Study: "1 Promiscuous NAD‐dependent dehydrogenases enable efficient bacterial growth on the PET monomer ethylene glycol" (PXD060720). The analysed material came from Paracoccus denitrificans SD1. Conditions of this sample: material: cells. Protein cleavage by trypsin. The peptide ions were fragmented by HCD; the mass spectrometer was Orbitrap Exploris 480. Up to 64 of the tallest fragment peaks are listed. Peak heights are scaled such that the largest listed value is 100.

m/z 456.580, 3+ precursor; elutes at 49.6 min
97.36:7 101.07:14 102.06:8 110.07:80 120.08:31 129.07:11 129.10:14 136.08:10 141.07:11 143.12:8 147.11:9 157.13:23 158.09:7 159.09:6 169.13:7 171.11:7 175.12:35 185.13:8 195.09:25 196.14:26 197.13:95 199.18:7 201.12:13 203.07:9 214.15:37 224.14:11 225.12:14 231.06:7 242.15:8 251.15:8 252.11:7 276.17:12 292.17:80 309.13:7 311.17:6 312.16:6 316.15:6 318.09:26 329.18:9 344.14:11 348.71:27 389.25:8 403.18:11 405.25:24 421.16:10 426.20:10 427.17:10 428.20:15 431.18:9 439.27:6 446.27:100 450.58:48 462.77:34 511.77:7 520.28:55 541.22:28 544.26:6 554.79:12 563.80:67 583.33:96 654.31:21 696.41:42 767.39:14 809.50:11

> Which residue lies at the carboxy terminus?
Arginine, written R.

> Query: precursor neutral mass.
That works out to 1366.718 Da: (m/z − 1.00728) × 3.

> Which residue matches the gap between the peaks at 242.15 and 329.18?
It works out to 87.03, which fits serine (S) (residue mass 87.03).

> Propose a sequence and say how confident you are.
{"QLSN(+0.98)DILHGITR": "confident"}

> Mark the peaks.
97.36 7 ?
101.07 14 a1
102.06 8 ?
110.07 80 imm H
120.08 31 ?
129.07 11 ?
129.10 14 ?
136.08 10 ?
141.07 11 ?
143.12 8 internal GI-CO
147.11 9 ?
157.13 23 ?
158.09 7 y1-NH3
159.09 6 ?
169.13 7 ?
171.11 7 internal GI
175.12 35 y1
185.13 8 ?
195.09 25 internal HG
196.14 26 ?
197.13 95 ?
199.18 7 ?
201.12 13 internal LS
203.07 9 internal SN(+0.98)
214.15 37 a2
224.14 11 b2-H2O
225.12 14 b2-NH3
231.06 7 internal N(+0.98)D
242.15 8 b2
251.15 8 internal LH
252.11 7 ?
276.17 12 y2
292.17 80 y5++
309.13 7 ?
311.17 6 b3-H2O
312.16 6 b3-NH3
316.15 6 internal LSN(+0.98)
318.09 26 internal SN(+0.98)D
329.18 9 b3
344.14 11 internal N(+0.98)DI
348.71 27 y6++
389.25 8 y3
403.18 11 ?
405.25 24 y7++
421.16 10 ?
426.20 10 b4-H2O
427.17 10 ?
428.20 15 ?
431.18 9 internal LSN(+0.98)D
439.27 6 ?
446.27 100 y4
450.58 48 prec-H2O+++
462.77 34 y8++
511.77 7 ?
520.28 55 y9++
541.22 28 b5-H2O
544.26 6 ?
554.79 12 y10-H2O++
563.80 67 y10++
583.33 96 y5
654.31 21 b6-H2O
696.41 42 y6
767.39 14 b7-H2O
809.50 11 y7

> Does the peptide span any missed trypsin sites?
None present.